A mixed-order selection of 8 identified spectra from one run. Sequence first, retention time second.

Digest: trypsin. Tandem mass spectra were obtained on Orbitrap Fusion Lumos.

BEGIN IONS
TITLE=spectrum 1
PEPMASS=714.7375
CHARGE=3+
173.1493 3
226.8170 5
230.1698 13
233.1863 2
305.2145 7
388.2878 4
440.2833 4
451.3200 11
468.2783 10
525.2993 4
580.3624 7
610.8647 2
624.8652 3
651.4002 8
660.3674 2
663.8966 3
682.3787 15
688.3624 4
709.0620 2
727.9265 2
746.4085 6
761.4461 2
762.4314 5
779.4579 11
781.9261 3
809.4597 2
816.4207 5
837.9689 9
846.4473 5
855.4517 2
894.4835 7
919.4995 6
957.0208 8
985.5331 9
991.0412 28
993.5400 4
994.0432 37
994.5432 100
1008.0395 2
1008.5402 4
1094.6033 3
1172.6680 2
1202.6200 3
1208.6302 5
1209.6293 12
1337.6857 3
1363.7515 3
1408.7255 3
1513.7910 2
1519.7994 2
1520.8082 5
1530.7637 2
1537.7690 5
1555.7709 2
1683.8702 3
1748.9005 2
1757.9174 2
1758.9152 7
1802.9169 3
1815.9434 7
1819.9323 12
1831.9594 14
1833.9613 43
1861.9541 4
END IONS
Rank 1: (tmtpro)-YGYQK(tmtpro)DQAEK(tmtpro)
Est. probability: 0.99
Assignments:
| m/z | ion |
|---|---|
| 305.2145 | cleaved tag |
| 440.2833 | a1 |
| 451.3200 | y1 |
| 468.2783 | b1 |
| 525.2993 | b2 |
| 580.3624 | y2 |
| 624.8652 | b5++ |
| 651.4002 | y3 |
| 660.3674 | a3 |
| 663.8966 | y6++ |
| 682.3787 | b6++ |
| 688.3624 | b3 |
| 709.0620 | prec-NH3+++ |
| 727.9265 | y7++ |
| 746.4085 | b7++ |
| 761.4461 | y4-H2O |
| 762.4314 | y4-NH3 |
| 779.4579 | y4 |
| 781.9261 | b8++ |
| 809.4597 | y8++ |
| 816.4207 | b4 |
| 837.9689 | y9++ |
| 846.4473 | b9++ |
| 894.4835 | y5 |
| 1363.7515 | b6 |
Retention time: 45.1 min

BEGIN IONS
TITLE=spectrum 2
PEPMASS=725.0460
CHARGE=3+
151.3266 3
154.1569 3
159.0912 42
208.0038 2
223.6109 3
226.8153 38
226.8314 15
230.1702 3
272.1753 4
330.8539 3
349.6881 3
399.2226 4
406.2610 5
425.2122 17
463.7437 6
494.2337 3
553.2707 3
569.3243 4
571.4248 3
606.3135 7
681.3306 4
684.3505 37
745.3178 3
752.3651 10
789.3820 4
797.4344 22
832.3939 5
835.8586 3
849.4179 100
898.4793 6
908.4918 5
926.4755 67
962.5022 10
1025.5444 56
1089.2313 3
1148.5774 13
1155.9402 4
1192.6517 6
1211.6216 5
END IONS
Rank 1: (tmtpro)-TYDLEVWIPAQNTYR
Est. probability: 0.99
Assignments:
| m/z | ion |
|---|---|
| 159.0912 | immonium W |
| 406.2610 | b1 |
| 425.2122 | y7++ |
| 553.2707 | y4 |
| 569.3243 | b2 |
| 681.3306 | y5 |
| 684.3505 | b3 |
| 752.3651 | y6 |
| 797.4344 | b4 |
| 832.3939 | y7-NH3 |
| 849.4179 | y7 |
| 898.4793 | a5 |
| 926.4755 | b5 |
| 962.5022 | y8 |
| 1025.5444 | b6 |
| 1148.5774 | y9 |
| 1211.6216 | b7 |
Retention time: 83.8 min

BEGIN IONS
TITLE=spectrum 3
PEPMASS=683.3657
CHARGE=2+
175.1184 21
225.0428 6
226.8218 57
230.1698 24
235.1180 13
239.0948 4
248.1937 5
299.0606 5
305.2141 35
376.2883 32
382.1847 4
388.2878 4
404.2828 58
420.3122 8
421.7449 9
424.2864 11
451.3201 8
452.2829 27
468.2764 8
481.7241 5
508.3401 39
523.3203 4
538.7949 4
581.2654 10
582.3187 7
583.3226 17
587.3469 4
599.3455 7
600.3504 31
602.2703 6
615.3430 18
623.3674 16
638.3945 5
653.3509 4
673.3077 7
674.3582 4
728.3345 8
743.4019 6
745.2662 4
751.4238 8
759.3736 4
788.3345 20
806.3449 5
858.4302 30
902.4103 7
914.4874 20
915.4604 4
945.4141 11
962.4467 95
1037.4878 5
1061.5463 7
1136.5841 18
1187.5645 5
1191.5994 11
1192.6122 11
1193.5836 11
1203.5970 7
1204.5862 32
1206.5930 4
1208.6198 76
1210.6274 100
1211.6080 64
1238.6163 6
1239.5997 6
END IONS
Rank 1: (tmtpro)-VPHFGYADR
Est. probability: 0.95
Assignments:
| m/z | ion |
|---|---|
| 175.1184 | y1 |
| 305.2141 | cleaved tag |
| 376.2883 | a1 |
| 382.1847 | internal-PHF |
| 404.2828 | b1 |
| 421.7449 | b5++ |
| 481.7241 | y8++ |
| 538.7949 | b7++ |
| 581.2654 | y5 |
| 602.2703 | internal-PHFGY |
| 638.3945 | b3 |
| 673.3077 | internal-PHFGYA |
| 674.3582 | prec-H2O++ |
| 728.3345 | y6 |
| 945.4141 | y8-NH3 |
| 962.4467 | y8 |
| 1191.5994 | b8 |
| 1192.6122 | b8 iso1 |
Retention time: 52.7 min

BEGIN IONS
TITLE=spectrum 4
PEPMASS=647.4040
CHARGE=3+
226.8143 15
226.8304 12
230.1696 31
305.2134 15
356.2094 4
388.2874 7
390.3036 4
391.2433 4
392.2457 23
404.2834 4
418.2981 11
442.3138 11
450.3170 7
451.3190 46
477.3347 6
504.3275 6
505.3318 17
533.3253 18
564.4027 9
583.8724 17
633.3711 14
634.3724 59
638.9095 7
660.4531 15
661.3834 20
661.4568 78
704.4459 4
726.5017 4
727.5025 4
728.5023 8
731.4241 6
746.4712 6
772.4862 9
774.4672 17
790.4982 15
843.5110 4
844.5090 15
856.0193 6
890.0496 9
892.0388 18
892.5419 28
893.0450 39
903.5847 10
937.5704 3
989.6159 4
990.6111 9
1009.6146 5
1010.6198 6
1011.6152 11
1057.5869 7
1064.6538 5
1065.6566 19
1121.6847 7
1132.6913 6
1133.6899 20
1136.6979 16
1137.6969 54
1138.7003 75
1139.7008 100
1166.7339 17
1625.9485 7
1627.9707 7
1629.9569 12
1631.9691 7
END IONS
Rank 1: (tmtpro)-LDQLPADK(tmtpro)K(tmtpro)
Est. probability: 0.99
Assignments:
| m/z | ion |
|---|---|
| 305.2134 | cleaved tag |
| 390.3036 | a1 |
| 418.2981 | b1 |
| 442.3138 | y2++ |
| 451.3190 | y1 |
| 505.3318 | a2 |
| 533.3253 | b2 |
| 583.8724 | y5++ |
| 661.3834 | b3 |
| 704.4459 | y7++ |
| 746.4712 | a4 |
| 774.4672 | b4 |
| 1057.5869 | b7 |
| 1166.7339 | y5 |
Retention time: 57.9 min

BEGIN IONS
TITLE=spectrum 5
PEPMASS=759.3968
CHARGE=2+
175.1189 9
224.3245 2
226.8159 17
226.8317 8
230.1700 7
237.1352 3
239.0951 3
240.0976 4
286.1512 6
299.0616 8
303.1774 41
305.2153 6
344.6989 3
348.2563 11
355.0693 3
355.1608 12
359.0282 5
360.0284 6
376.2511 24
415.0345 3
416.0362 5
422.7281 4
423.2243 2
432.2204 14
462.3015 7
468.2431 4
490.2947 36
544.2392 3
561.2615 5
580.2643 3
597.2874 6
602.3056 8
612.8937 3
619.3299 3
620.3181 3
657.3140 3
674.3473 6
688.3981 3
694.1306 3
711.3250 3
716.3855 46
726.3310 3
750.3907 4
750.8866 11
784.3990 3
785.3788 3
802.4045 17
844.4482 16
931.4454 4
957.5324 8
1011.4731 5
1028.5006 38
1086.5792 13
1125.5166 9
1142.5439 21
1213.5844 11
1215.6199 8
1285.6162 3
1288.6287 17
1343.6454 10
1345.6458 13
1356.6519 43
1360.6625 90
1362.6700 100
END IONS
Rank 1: (tmtpro)-ANPEQLEEQR
Est. probability: 0.99
Assignments:
| m/z | ion |
|---|---|
| 175.1189 | y1 |
| 286.1512 | y2-NH3 |
| 303.1774 | y2 |
| 305.2153 | cleaved tag |
| 348.2563 | a1 |
| 355.1608 | internal-PEQ |
| 376.2511 | b1 |
| 432.2204 | y3 |
| 462.3015 | a2 |
| 468.2431 | internal-PEQL |
| 490.2947 | b2 |
| 544.2392 | y4-NH3 |
| 561.2615 | y4 |
| 597.2874 | internal-PEQLE |
| 657.3140 | y5-NH3 |
| 674.3473 | y5 |
| 688.3981 | a4 |
| 716.3855 | b4 |
| 726.3310 | internal-PEQLEE |
| 750.3907 | prec-H2O++ |
| 750.8866 | prec-NH3++ |
| 784.3990 | y6-H2O |
| 785.3788 | y6-NH3 |
| 802.4045 | y6 |
| 844.4482 | b5 |
| 931.4454 | y7 |
| 957.5324 | b6 |
| 1011.4731 | y8-NH3 |
| 1028.5006 | y8 |
| 1086.5792 | b7 |
| 1125.5166 | y9-NH3 |
| 1142.5439 | y9 |
| 1215.6199 | b8 |
Retention time: 41.5 min

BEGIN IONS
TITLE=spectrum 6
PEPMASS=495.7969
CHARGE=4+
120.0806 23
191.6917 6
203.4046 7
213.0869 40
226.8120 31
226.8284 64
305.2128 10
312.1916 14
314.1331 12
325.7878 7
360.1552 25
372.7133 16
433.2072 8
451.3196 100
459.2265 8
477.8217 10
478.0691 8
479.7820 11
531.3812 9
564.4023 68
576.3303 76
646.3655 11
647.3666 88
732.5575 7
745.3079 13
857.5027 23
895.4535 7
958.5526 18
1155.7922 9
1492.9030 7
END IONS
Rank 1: (tmtpro)-VGDAPITPDFVLK(tmtpro)
Est. probability: 0.99
Assignments:
| m/z | ion |
|---|---|
| 120.0806 | immonium F |
| 213.0869 | internal-PD |
| 305.2128 | cleaved tag |
| 312.1916 | internal-PIT |
| 314.1331 | internal-TPD |
| 360.1552 | internal-PDF |
| 451.3196 | y1 |
| 459.2265 | internal-PDFV |
| 564.4023 | y2 |
| 576.3303 | b3 |
| 647.3666 | b4 |
| 857.5027 | b6 |
| 958.5526 | b7 |
Retention time: 84.1 min

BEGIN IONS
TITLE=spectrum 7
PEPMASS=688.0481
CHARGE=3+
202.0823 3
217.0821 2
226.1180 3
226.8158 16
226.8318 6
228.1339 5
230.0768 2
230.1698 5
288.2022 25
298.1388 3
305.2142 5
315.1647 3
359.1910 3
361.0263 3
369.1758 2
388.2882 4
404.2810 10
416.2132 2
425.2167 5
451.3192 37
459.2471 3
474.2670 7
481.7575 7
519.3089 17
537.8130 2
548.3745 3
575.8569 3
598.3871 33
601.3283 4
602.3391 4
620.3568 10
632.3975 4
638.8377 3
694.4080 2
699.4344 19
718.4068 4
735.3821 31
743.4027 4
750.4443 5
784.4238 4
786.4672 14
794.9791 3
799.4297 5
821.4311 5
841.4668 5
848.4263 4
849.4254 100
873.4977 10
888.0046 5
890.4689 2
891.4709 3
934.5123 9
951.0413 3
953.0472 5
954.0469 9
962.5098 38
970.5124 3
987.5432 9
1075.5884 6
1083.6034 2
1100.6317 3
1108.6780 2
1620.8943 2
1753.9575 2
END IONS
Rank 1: (tmtpro)-VDTDNILNSSTFK(tmtpro)
Est. probability: 0.99
Assignments:
| m/z | ion |
|---|---|
| 202.0823 | internal-NS |
| 217.0821 | internal-DT |
| 228.1339 | internal-NI |
| 230.0768 | internal-DN |
| 305.2142 | cleaved tag |
| 315.1647 | internal-LNS |
| 404.2810 | b1 |
| 451.3192 | y1 |
| 519.3089 | b2 |
| 598.3871 | y2 |
| 620.3568 | b3 |
| 699.4344 | y3 |
| 735.3821 | b4 |
| 786.4672 | y4 |
| 821.4311 | a5 |
| 849.4254 | b5 |
| 873.4977 | y5 |
| 934.5123 | a6 |
| 962.5098 | b6 |
| 970.5124 | y6-NH3 |
| 987.5432 | y6 |
| 1075.5884 | b7 |
| 1083.6034 | y7-NH3 |
| 1100.6317 | y7 |
Retention time: 74.2 min

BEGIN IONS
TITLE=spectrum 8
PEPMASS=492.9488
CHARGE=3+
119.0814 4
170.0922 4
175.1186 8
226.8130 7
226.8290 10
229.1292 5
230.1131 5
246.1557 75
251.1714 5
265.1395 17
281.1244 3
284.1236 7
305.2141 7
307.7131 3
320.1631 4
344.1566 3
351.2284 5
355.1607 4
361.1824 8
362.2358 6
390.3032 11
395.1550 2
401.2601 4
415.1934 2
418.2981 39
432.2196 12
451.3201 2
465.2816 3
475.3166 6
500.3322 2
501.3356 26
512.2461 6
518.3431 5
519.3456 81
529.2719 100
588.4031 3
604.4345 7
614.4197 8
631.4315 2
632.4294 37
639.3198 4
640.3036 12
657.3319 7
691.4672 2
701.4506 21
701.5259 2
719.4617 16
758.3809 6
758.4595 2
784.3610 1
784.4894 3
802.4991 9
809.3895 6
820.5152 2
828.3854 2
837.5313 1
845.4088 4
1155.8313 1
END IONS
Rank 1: (tmtpro)-ITLSTQPADAR
Est. probability: 0.99
Assignments:
| m/z | ion |
|---|---|
| 175.1186 | y1 |
| 229.1292 | y2-NH3 |
| 230.1131 | internal-TQ |
| 246.1557 | y2 |
| 265.1395 | y5++ |
| 284.1236 | internal-PAD |
| 305.2141 | cleaved tag |
| 320.1631 | y6-H2O++ |
| 344.1566 | y3-NH3 |
| 355.1607 | internal-PADA |
| 361.1824 | y3 |
| 390.3032 | a1 |
| 415.1934 | y4-NH3 |
| 418.2981 | b1 |
| 432.2196 | y4 |
| 501.3356 | b2-H2O |
| 512.2461 | y5-NH3 |
| 519.3456 | b2 |
| 529.2719 | y5 |
| 604.4345 | a3 |
| 614.4197 | b3-H2O |
| 632.4294 | b3 |
| 639.3198 | y6-H2O |
| 640.3036 | y6-NH3 |
| 657.3319 | y6 |
| 691.4672 | a4 |
| 701.4506 | b4-H2O |
| 719.4617 | b4 |
| 758.3809 | y7 |
| 802.4991 | b5-H2O |
| 820.5152 | b5 |
| 828.3854 | y8-NH3 |
| 845.4088 | y8 |
Retention time: 53.4 min